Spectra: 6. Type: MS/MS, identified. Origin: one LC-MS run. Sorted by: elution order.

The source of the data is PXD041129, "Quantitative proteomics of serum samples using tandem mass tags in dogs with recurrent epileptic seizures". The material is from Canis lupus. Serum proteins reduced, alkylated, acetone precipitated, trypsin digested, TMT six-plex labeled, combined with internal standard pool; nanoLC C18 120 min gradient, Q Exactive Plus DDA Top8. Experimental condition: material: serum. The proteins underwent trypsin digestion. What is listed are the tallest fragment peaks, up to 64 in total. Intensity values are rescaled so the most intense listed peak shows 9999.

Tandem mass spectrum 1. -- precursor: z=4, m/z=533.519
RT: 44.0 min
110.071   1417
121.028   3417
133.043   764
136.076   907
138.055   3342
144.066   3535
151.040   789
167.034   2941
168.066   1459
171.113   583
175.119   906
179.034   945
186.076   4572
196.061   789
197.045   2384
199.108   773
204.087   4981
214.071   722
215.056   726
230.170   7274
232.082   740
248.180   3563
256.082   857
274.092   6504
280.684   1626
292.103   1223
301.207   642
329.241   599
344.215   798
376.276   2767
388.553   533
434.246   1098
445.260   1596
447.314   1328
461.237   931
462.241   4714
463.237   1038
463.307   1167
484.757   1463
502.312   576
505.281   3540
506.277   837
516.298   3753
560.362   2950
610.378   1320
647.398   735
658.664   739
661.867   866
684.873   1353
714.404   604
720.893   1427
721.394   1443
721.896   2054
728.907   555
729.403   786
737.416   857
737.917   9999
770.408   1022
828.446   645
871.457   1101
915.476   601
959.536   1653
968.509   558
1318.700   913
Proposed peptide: (tmt)-NTAPTNSPSK(tmt) + O-linked sugar of composition HexNAc1Hex1NeuAc1 (+656.228 Da) (site open), probable
Peak annotations: y1 +K(tmt) (376.276) | y2 +S (463.307) | y3 +P (560.362) | y3^2 (280.684) | y4 +S (647.398) | y7 +PTN (959.536) | b1 +(tmt)-N (344.215) | b2 +T (445.260) | b3 +A (516.298) | b5 +PT (714.404) | b6 +N (828.446) | b7 +S (915.476) | oxonium HexNAc fragment (138.055) | oxonium HexNAc fragment (144.066) | oxonium HexNAc-2H2O (168.066) | oxonium HexNAc-H2O (186.076) | oxonium HexNAc (204.087) | oxonium NeuAc-H2O (274.092) | oxonium NeuAc (292.103) | Y0^2 (737.917) | int. PT-28 (171.113) | int. PT (199.108) | intact tag (230.170)

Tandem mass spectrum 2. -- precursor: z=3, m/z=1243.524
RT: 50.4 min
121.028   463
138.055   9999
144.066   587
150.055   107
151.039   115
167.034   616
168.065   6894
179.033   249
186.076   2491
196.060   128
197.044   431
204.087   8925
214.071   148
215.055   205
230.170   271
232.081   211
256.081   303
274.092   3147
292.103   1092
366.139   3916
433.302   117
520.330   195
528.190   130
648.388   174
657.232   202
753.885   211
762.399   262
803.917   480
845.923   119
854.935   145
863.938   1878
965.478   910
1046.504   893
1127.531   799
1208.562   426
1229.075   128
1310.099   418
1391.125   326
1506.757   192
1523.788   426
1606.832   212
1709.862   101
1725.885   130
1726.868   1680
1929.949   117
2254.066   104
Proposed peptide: (tmt)-EGN(HexNAc4Hex5NeuAc2)C(cam)SVQSGK(tmt), probable
Modified residues: a TMT 6/10/11-plex tag on the N-terminus, an N-glycan of composition HexNAc4Hex5NeuAc2 on N3, carbamidomethylation on C4 and a TMT 6/10/11-plex tag on K10
Share of listed intensity explained: 89%
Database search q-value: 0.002
Peak annotations: y2 +GK(tmt) (433.302) | y3 +S (520.330) | y4 +Q (648.388) | oxonium HexNAc fragment (138.055) | oxonium HexNAc fragment (144.066) | oxonium HexNAc-2H2O (168.065) | oxonium HexNAc-H2O (186.076) | oxonium HexNAc (204.087) | oxonium NeuAc-H2O (274.092) | oxonium NeuAc (292.103) | oxonium HexHexNAc (366.139) | oxonium Hex2HexNAc (528.190) | oxonium HexHexNAcNeuAc (657.232) | Y0^2 (762.399) | Y1^2 (863.938) | Y2^2 (965.478) | Y3^2 (1046.504) | Y4^2 (1127.531) | Y5^2 (1208.562) | Y0 (1523.788) | Y1 (1726.868) | Y2 (1929.949) | Y4 (2254.066) | intact tag (230.170)

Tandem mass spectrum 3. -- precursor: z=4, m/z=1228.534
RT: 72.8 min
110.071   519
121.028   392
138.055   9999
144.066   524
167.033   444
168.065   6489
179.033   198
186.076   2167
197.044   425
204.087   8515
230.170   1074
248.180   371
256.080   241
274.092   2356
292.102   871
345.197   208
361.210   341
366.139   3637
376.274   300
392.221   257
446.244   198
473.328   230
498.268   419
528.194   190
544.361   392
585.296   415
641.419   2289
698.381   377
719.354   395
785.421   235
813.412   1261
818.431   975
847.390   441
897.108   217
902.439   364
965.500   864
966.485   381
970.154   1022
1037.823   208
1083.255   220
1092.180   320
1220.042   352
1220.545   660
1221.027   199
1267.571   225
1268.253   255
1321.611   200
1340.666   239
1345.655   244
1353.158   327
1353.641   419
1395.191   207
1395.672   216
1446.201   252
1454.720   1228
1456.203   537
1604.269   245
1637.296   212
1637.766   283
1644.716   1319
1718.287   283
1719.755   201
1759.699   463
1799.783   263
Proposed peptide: (tmt)-DTC(cam)LVFPSSN(HexNAc4Hex5NeuAc2)GSSVSC(cam)HPPAK(tmt) via the M+1 peak, probable
Modified residues: a TMT 6/10/11-plex tag on the N-terminus, carbamidomethylation on C3, an N-glycan of composition HexNAc4Hex5NeuAc2 on N10, carbamidomethylation on C16 and a TMT 6/10/11-plex tag on K21
Share of listed intensity explained: 79%
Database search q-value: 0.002
Peak annotations: y1 +K(tmt) (376.274) | y3 +PA (544.361) | y4 +P (641.419) | b1 +(tmt)-D (345.197) | b2 +T (446.244) | b4 +C(cam)L (719.354) | b5 +V (818.431) | b6 +F (965.500) | y14-18^2 (813.412) | oxonium HexNAc fragment (138.055) | oxonium HexNAc fragment (144.066) | oxonium HexNAc-2H2O (168.065) | oxonium HexNAc-H2O (186.076) | oxonium HexNAc (204.087) | oxonium NeuAc-H2O (274.092) | oxonium NeuAc (292.102) | oxonium HexHexNAc (366.139) | oxonium Hex2HexNAc (528.194) | Y0^3 (902.439) | Y1^3 (970.154) | Y2^3 (1037.823) | Y0^2 (1353.158) | Y1^2 (1454.720) | Y3^2 (1637.296) | Y4^2 (1718.287) | immonium H (110.071) | intact tag (230.170)

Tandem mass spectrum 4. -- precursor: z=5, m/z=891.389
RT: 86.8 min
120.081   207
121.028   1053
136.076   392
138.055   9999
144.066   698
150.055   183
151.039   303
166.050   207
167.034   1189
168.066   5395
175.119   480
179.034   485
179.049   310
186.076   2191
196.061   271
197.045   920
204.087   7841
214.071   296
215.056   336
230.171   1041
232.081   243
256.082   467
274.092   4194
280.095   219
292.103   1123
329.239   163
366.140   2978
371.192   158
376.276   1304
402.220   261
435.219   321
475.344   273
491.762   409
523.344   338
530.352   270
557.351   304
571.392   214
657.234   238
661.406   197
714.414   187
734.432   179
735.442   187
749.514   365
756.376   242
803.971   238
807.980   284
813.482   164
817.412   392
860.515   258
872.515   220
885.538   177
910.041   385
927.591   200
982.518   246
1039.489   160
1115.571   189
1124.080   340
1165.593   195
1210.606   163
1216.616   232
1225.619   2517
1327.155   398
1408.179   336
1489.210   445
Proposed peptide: (tmt)-GDTHTQIMQGLGFNLTER, glycosylated (about 2206 Da of glycan, composition uncertain), probable
Peak annotations: y1 +R (175.119) | b2 +(tmt)-GD (402.220) | b5^2 +THT (371.192) | b6^2 +Q (435.219) | b7 +I (982.518) | b7^2 (491.762) | oxonium HexNAc fragment (138.055) | oxonium HexNAc fragment (144.066) | oxonium HexNAc-2H2O (168.066) | oxonium HexNAc-H2O (186.076) | oxonium HexNAc (204.087) | oxonium NeuAc-H2O (274.092) | oxonium NeuAc (292.103) | oxonium HexHexNAc (366.140) | oxonium HexHexNAcNeuAc (657.234) | Y1^3 (817.412) | Y0^2 (1124.080) | Y1^2 (1225.619) | Y2^2 (1327.155) | Y3^2 (1408.179) | Y4^2 (1489.210) | immonium F (120.081) | intact tag (230.171)

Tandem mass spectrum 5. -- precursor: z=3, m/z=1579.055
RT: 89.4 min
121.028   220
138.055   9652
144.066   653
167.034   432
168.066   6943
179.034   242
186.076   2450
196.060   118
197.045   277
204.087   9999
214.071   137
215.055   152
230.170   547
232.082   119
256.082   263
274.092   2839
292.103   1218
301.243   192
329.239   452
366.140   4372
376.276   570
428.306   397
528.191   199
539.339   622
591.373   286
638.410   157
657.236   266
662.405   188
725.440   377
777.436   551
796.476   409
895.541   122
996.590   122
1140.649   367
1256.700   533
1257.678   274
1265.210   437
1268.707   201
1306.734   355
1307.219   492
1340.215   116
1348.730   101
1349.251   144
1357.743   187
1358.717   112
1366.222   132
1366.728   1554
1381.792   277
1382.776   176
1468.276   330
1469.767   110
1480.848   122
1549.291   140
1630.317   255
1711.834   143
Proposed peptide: (tmt)-VVYADN(HexNAc4Hex5NeuAc2)GTVLQGSTVASVYK(tmt) via the M+1 peak, probable
Modified residues: a TMT 6/10/11-plex tag on the N-terminus, an N-glycan of composition HexNAc4Hex5NeuAc2 on N6 and a TMT 6/10/11-plex tag on K20
Share of listed intensity explained: 90%
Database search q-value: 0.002
From protein: Paraoxonase (PON1, A0A8C0NUH5)
Taxon: Canis lupus
Peak annotations: y1 +K(tmt) (376.276) | y2 +Y (539.339) | y3 +V (638.410) | y4 +S (725.440) | y5 +A (796.476) | y6 +V (895.541) | y7 +T (996.590) | y9 +GS (1140.649) | y10 +Q (1268.707) | y11 +L (1381.792) | y12 +V (1480.848) | b1 +(tmt)-V (329.239) | b2 +V (428.306) | b3 +Y (591.373) | b4 +A (662.405) | b5 +D (777.436) | a1 (301.243) | oxonium HexNAc fragment (138.055) | oxonium HexNAc fragment (144.066) | oxonium HexNAc-2H2O (168.066) | oxonium HexNAc-H2O (186.076) | oxonium HexNAc (204.087) | oxonium NeuAc-H2O (274.092) | oxonium NeuAc (292.103) | oxonium HexHexNAc (366.140) | oxonium Hex2HexNAc (528.191) | oxonium HexHexNAcNeuAc (657.236) | Y0^2 (1265.210) | Y1^2 (1366.728) | Y2^2 (1468.276) | intact tag (230.170)

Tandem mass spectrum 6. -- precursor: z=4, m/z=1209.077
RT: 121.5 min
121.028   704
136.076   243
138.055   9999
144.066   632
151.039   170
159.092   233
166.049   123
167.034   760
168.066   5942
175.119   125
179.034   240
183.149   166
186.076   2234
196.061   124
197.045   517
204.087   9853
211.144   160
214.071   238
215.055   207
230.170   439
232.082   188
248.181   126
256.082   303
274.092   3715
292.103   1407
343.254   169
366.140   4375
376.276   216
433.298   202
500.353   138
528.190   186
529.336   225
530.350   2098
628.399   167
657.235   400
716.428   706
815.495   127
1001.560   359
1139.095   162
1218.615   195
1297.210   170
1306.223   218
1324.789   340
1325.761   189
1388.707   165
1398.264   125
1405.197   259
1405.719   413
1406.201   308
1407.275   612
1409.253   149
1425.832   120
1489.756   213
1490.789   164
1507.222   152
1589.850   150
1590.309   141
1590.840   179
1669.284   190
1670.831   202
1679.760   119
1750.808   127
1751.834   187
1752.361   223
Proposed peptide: (tmt)-IWVNASDGLTPLIGEVWPGK(tmt) with an N-glycan of about 2223 Da, composition not settled, probable
Peak annotations: y1 +K(tmt) (376.276) | y2 +G (433.298) | y3 +P (530.350) | y4 +W (716.428) | y5 +V (815.495) | y7 +GE (1001.560) | y10 +PLI (1324.789) | y11 +T (1425.832) | b1 +(tmt)-I (343.254) | b2 +W (529.336) | b3 +V (628.399) | oxonium HexNAc fragment (138.055) | oxonium HexNAc fragment (144.066) | oxonium HexNAc-2H2O (168.066) | oxonium HexNAc-H2O (186.076) | oxonium HexNAc (204.087) | oxonium HexHexNAc (366.140) | oxonium Hex2HexNAc (528.190) | Y1^2 (1407.275) | Y3^2 (1589.850) | int. PL-28 (183.149) | int. PL (211.144) | immonium W (159.092) | intact tag (230.170)